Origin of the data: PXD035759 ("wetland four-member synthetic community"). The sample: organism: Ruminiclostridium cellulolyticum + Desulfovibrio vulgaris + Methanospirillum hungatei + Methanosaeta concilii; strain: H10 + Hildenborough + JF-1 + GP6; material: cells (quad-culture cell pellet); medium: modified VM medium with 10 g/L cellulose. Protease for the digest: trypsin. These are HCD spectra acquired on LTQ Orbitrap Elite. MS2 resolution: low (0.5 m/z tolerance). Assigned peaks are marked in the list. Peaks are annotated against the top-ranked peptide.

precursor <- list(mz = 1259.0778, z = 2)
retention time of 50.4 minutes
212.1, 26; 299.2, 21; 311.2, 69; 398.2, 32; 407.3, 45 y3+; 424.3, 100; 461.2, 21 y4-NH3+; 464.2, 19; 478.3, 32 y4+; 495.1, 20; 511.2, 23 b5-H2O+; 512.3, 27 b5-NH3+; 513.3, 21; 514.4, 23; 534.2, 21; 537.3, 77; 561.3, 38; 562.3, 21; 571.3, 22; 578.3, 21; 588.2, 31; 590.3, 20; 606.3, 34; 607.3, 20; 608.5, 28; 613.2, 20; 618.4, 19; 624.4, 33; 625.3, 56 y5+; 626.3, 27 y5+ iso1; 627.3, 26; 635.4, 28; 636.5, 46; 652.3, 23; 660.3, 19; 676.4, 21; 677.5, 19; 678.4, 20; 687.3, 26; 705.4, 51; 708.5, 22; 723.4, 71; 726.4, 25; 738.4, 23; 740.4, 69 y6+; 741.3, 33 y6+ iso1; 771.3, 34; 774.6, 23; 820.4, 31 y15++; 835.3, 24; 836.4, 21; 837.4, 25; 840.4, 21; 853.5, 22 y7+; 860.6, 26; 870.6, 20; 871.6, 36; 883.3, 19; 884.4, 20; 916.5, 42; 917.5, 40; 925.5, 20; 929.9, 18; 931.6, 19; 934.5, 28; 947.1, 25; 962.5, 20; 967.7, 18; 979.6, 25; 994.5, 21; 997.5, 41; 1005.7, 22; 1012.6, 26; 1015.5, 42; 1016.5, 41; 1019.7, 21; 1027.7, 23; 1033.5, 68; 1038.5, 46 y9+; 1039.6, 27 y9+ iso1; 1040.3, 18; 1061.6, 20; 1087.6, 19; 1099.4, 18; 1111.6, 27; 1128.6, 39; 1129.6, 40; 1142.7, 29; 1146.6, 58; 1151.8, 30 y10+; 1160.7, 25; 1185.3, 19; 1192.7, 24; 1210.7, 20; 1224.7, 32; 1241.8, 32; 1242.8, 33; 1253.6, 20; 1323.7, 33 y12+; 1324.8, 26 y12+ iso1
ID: ISLTNSDM(ox)NSDGDINALDFAM(ox)LK
Posterior probability: 0.90
Other contenders: nothing close
PTMs: oxidation on M8 and oxidation on M21
Calculated mass: 2516.1411 Da
Error: -0.0 ppm
Matched intensity: 18%
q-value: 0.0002
Protein: cellulase (Ccel_0740, B8I7W1)
Location: 506-528
Organism: Ruminiclostridium cellulolyticum
Precursor neutral mass: 2516.141 Da
Residues whose order the peaks leave open: I1-M8, N9-D11, G12-D13, N15-A16, M21-K23